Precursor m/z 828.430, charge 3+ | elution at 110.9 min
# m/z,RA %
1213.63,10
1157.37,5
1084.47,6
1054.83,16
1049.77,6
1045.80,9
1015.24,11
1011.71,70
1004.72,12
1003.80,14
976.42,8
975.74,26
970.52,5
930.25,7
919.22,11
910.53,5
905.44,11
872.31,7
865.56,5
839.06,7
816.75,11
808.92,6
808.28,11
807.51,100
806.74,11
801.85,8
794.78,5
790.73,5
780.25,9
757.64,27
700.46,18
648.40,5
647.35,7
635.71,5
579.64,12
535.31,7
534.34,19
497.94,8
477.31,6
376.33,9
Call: (+229.16)-QLHWAEYIENYC(+57.02)LGTK(+229.16)
Est. probability: 99%
Also possible: nothing close
Cleavages seen: 11 of 15 | Species: Homo sapiens | Measured neutral mass: 2482.268 Da
Peak identities: 376.33 -> y1; 477.31 -> y2; 534.34 -> y3; 647.35 -> y4; 807.51 -> y5; 970.52 -> y6; 1084.47 -> y7; 1213.63 -> y8; 865.56 -> b5; 497.94 -> b6++; 579.64 -> b7++; 700.46 -> b9++; 757.64 -> b10++; 839.06 -> b11++; 919.22 -> b12++; 975.74 -> b13++; 1003.80 -> b14++; 976.42 -> b6-H2O; 1045.80 -> b15-H2O++; 1054.83 -> b15++ or y15-H2O++; 535.31 -> y3 13C

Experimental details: In terms of species, the sample is from Homo sapiens. Conditions of this sample: fraction: 18. Cleaved with trypsin. Acquired on Orbitrap Fusion Lumos with CID. Expect fragment mass errors of up to 0.5 m/z.